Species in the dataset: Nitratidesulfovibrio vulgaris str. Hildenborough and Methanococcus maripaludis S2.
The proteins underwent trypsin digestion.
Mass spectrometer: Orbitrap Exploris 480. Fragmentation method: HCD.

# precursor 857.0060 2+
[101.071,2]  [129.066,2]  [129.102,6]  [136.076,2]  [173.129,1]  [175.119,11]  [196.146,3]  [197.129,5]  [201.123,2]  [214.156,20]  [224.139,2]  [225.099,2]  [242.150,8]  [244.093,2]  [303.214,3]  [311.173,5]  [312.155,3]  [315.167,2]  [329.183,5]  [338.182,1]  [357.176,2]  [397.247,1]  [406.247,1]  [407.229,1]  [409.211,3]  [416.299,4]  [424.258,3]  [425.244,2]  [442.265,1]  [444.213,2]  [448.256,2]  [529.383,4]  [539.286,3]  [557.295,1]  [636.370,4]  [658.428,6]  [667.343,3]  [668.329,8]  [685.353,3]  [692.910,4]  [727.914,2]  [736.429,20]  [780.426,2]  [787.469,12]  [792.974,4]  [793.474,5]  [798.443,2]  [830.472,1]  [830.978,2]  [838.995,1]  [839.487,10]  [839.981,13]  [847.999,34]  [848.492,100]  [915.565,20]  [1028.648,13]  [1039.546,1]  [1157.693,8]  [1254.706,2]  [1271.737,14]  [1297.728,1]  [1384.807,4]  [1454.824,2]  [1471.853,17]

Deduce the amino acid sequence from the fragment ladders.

Precursor m/z = 857.0060, charge = 2+, neutral mass = 1711.997 Da.

Stepping through the y ions from the C-terminus, beginning from water plus a proton (19.018):
y1 175.119: +156.101 = R
y2 303.214: +128.095 = K
y3 416.299: +113.085 = L/I
y4 529.383: +113.084 = L/I
y5 658.428: +129.045 = E
y6 787.469: +129.041 = E
y7 915.565: +128.096 = K
y8 1028.648: +113.083 = L/I
y9 1157.693: +129.045 = E
y10 1271.737: +114.044 = N
y11 1384.807: +113.070 = L/I
y12 1471.853: +87.046 = S
Last y ion to MH+: 241.15 = a gap that could be L/I + Q

For the b series, read from the N-terminus and start from a proton (1.007):
b2 242.150: +241.143 = a gap that could be L/I + Q
b3 329.183: +87.033 = S
b4 442.265: +113.082 = L/I
b6 685.353: +243.088 = a gap that could be D + Q, or E + N, or G + W
b7 798.443: +113.090 = L/I

Partial sequence: [241.143 Da]SLNELKEELLKR. Read L as L or I.

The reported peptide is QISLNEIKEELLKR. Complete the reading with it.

QI weighs 241.143, for the gap of 241.143.
Whole peptide: calculated 1711.983 Da, measured 1711.997.

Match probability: 99%
Fragment matches: y1 = 175.12 | y2 = 303.21 | y3 = 416.30 | y4 = 529.38 | y5 = 658.43 | y6 = 787.47 | y7 = 915.57 | y8 = 1028.65 | y9 = 1157.69 | y10 = 1271.74 | y10²⁺ = 636.37 | y11 = 1384.81 | y11²⁺ = 692.91 | y12 = 1471.85 | y12²⁺ = 736.43 | y13²⁺ = 792.97 | b2 = 242.15 | b3 = 329.18 | b4 = 442.27 | b6 = 685.35 | b7 = 798.44 | y10-NH3 = 1254.71 | y12-NH3 = 1454.82 | y12-NH3²⁺ = 727.91 | b2-H2O = 224.14 | b3-H2O = 311.17 | b3-NH3 = 312.16 | b4-H2O = 424.26 | b4-NH3 = 425.24 | b5-NH3 = 539.29 | b6-H2O = 667.34 | b6-NH3 = 668.33 | b7-H2O = 780.43 | a1 = 101.07 | a2 = 214.16 | p-H2O²⁺ = 848.00 | p-NH3²⁺ = 848.49 | IS-CO internal = 173.13 | IS internal = 201.12 | NE internal = 244.09 | SLN internal = 315.17 | LNE internal = 357.18 | SLNE internal = 444.21 | y13²⁺ isotope = 793.47